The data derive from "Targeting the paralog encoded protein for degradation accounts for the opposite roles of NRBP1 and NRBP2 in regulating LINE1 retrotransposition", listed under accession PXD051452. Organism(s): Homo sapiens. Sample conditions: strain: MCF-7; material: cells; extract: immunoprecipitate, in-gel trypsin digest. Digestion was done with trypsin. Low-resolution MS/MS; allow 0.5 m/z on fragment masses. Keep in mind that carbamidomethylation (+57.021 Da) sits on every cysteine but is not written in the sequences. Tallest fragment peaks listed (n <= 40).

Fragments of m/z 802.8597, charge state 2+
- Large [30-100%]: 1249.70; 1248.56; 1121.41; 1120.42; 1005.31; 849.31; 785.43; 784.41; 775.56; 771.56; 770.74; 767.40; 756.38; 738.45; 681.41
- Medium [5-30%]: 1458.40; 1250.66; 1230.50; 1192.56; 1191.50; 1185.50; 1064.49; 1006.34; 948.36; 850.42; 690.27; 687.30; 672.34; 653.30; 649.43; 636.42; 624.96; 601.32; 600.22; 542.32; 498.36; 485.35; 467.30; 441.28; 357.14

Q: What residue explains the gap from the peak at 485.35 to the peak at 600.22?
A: Spacing 114.87 -> aspartate (D), residue mass 115.03.

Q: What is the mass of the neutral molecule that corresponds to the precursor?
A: The value is 1603.705 Da, the product of (m/z − 1.00728) and 2.

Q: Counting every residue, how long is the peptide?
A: Peptide length = 15 residues.

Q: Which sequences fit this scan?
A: SGVLGADGVCM[Oxidation]TFM[Oxidation]K (confidence 99%)

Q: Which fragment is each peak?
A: 849.31 y6; 681.41 y12^2; 1005.31 y8; 1248.56 y11; 1120.42 y9; 756.38 b9; 1121.41 y9 isotope; 738.45 b9-H2O; 1249.70 y11 isotope; 948.36 y7; 600.22 b7; 1006.34 y8 isotope; 441.28 y3; 850.42 y6 isotope; 542.32 y4; 467.30 b6-H2O; 357.14 b4; 1191.50 y10; 672.34 y5-NH3 or y12-H2O^2; 1230.50 y11-H2O; 624.96 y11^2; 1458.40 b14; 485.35 b6

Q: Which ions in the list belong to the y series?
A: y3, y4, y6, y7, y8, y9, y10, y11 and y12.

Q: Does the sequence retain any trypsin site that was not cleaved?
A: No, none.

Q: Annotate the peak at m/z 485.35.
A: At m/z 485.35: b6, corresponding to the first 6 residues (SGVLGA), charge 1+.

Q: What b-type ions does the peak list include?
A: b4, b6, b7, b9 and b14.